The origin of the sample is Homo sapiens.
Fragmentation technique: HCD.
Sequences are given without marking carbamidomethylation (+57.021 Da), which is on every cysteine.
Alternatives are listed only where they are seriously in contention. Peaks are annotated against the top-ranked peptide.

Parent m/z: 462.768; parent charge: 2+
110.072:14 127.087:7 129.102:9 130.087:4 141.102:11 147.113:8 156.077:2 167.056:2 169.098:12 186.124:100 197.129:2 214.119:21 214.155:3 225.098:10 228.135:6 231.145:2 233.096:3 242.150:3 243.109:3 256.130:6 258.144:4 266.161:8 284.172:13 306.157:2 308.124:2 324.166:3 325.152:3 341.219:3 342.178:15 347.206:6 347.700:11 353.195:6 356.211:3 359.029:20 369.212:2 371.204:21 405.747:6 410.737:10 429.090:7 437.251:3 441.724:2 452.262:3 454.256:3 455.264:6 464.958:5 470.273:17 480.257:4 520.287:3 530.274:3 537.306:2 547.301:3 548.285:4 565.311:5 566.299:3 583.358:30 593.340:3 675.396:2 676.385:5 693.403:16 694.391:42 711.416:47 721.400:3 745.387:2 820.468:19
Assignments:
147.113,y1 +K
284.172,y2 +H
371.204,y3 +S
470.273,y4 +V
583.358,y5 +L
711.416,y6 +Q
356.211,y6 2+
405.747,y7 2+ +V
214.119,b2 +NV
342.178,b3 +Q
455.264,b4 +L
129.102,y1-H2O
130.087,y1-NH3
266.161,y2-H2O
353.195,y3-H2O
452.262,y4-H2O
693.403,y6-H2O
694.391,y6-NH3
347.206,y6-H2O 2+
347.700,y6-NH3 2+
324.166,b3-H2O
325.152,b3-NH3
437.251,b4-H2O
537.306,b5-NH3
186.124,a2
454.256,precursor-NH3 2+
214.155,int QL-CO
225.098,int SH
228.135,int VQ
242.150,int QL
341.219,int VQL
110.072,immonium H
Top hit: NVQLVSHK [confident, 99%]
Modifications: none; Calculated monoisotopic mass: 923.5189 Da; Intensity explained: 73%; Observed mass: 923.521 Da; Order not shown by the fragments: none